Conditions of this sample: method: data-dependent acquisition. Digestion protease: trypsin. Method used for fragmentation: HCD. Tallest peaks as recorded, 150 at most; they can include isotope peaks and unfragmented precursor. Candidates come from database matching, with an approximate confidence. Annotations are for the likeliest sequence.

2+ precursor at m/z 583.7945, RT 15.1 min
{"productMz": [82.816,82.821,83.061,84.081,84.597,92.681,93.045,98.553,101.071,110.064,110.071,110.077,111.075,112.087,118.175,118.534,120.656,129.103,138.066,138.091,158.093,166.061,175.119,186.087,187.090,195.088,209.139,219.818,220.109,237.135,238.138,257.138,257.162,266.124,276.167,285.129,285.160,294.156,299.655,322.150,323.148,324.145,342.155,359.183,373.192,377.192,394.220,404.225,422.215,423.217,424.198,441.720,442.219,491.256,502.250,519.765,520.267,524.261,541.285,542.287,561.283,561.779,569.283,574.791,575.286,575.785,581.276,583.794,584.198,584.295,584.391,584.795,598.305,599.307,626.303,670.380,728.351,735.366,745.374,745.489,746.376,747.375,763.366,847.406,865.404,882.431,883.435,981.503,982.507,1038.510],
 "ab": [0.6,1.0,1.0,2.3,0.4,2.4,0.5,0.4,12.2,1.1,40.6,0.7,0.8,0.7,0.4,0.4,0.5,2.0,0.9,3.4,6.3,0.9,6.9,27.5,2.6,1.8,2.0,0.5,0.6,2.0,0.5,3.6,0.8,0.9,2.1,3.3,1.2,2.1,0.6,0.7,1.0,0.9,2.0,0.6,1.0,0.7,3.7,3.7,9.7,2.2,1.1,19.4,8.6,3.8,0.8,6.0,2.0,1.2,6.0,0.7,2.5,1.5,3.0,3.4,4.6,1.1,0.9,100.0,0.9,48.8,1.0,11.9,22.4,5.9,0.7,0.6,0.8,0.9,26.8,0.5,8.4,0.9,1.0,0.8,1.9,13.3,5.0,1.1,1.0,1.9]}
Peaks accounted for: 175.119 y(1), 276.167 y(2), 404.225 y(3), 541.285 y(4), 598.305 y(5), 299.655 y(5)^2, 745.374 y(6), 373.192 y(6)^2, 882.431 y(7), 441.720 y(7)^2, 981.503 y(8), 491.256 y(8)^2, 519.765 y(9)^2, 186.087 b(2), 422.215 b(4), 569.283 b(5), 626.303 b(6), 763.366 b(7), 524.261 y(4)-NH3, 581.276 y(5)-NH3, 728.351 y(6)-NH3, 865.404 y(7)-NH3, 101.071 a(1), 158.093 a(2), 257.162 a(3), 394.220 a(4), 735.366 a(7), 574.791 p-H2O^2, 575.286 p-NH3^2, 583.794 p^2, 195.088 int. GH, 209.139 int. VH-CO, 237.135 int. VH, 266.124 int. HQ, 294.156 int. GVH, 323.148 int. GHQ, 342.155 int. HFG, 110.071 imm. H, 112.087 imm. R-NH3, 111.075 imm. H isotope, 187.090 b(2) isotope, 238.138 int. VH isotope, 423.217 b(4) isotope, 442.219 y(7)^2 isotope, 520.267 y(9)^2 isotope, 542.287 y(4) isotope, 575.785 p-NH3^2 isotope, 584.295 p^2 isotope, 584.795 p^2 2nd isotope, 599.307 y(5) isotope, 746.376 y(6) isotope, 747.375 y(6) 2nd isotope, 883.435 y(7) isotope, 982.507 y(8) isotope
Rank 1: (cam)-AGVHFGHQTR (90%)
Modifications: carbamidomethylation on the N-terminus; Elemental formula: C50H75N19O14; Theoretical neutral mass: 1165.5741 Da; Precursor error: +0.3 ppm; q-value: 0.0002; Measured neutral mass: 1165.574 Da; Residues whose order the peaks leave open: none